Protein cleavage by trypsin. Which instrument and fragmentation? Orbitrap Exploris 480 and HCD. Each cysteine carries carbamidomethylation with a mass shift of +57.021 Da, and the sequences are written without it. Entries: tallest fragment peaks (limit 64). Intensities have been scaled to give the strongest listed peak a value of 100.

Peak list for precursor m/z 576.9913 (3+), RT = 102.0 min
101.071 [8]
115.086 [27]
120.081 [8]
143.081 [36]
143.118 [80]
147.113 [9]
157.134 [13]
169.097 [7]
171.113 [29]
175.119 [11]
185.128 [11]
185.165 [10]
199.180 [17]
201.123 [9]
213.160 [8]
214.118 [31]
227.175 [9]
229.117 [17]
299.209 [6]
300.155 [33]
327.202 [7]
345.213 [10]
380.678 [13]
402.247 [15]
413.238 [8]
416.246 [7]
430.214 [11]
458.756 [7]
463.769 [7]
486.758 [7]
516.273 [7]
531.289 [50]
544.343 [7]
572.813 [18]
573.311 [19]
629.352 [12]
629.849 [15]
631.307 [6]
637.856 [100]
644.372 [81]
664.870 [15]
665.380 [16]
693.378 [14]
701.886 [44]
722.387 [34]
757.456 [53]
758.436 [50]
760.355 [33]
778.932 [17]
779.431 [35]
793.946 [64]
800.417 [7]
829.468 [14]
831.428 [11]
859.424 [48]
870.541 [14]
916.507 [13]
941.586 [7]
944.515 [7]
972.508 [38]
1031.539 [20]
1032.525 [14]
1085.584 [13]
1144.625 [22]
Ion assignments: 175.119 [y1]; 402.247 [y3]; 531.289 [y4]; 644.372 [y5]; 757.456 [y6]; 870.541 [y7]; 637.856 [y11²⁺]; 701.886 [y12²⁺]; 758.436 [y13²⁺]; 793.946 [y14²⁺]; 829.468 [y15²⁺]; 143.081 [b2]; 214.118 [b3]; 327.202 [b4]; 760.355 [b8]; 859.424 [b9]; 972.508 [b10]; 1085.584 [b11]; 693.378 [y12-NH3²⁺]; 115.086 [a2]; 299.209 [a4]; 831.428 [a9]; 944.515 [a10]; 157.134 [internal AL-CO]; 185.128 [internal AL]; 185.165 [internal VL-CO]; 199.180 [internal LL-CO]; 213.160 [internal VL]; 227.175 [internal LL]; 101.071 [immonium Q]
Sequence: AAALQPGEVLLLENLR with a sodium ion in place of a proton (+21.982 Da) (unlocalised)
Conf.: 0.90